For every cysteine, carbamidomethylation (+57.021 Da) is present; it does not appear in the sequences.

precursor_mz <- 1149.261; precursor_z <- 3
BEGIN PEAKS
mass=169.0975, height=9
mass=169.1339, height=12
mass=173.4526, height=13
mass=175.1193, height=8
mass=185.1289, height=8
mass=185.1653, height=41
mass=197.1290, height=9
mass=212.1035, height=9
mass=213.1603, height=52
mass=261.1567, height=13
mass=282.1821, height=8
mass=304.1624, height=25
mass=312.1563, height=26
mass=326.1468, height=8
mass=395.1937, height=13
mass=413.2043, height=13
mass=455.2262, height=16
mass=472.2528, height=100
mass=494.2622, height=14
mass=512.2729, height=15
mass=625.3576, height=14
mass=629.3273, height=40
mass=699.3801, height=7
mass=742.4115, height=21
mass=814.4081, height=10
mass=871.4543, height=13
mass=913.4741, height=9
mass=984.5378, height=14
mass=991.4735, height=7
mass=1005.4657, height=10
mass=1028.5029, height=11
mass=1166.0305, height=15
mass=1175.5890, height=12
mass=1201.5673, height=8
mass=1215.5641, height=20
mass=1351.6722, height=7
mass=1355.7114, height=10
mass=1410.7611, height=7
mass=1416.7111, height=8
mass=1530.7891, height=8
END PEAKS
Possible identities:
1. IVLPVDTVIASEFKNDIEFSTVDVDNIPNNK (prob. 0.60)
2. other (prob. 0.40)
Peaks accounted for:
y2	261.1567
y4	472.2528
y6	699.3801
y7	814.4081
y8	913.4741
y9	1028.5029
b2	213.1603
y4-17	455.2262
a2	185.1653
int. PVD	312.1563
int. PNN	326.1468
int. PVDT	413.2043
int. PVDTV	512.2729
int. PVDTVI	625.3576

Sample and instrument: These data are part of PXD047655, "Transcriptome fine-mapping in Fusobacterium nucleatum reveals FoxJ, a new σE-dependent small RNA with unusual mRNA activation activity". organism=Fusobacterium nucleatum subsp. nucleatum ATCC 23726. The digestion used trypsin. Instrument = Orbitrap Fusion; fragmentation = HCD.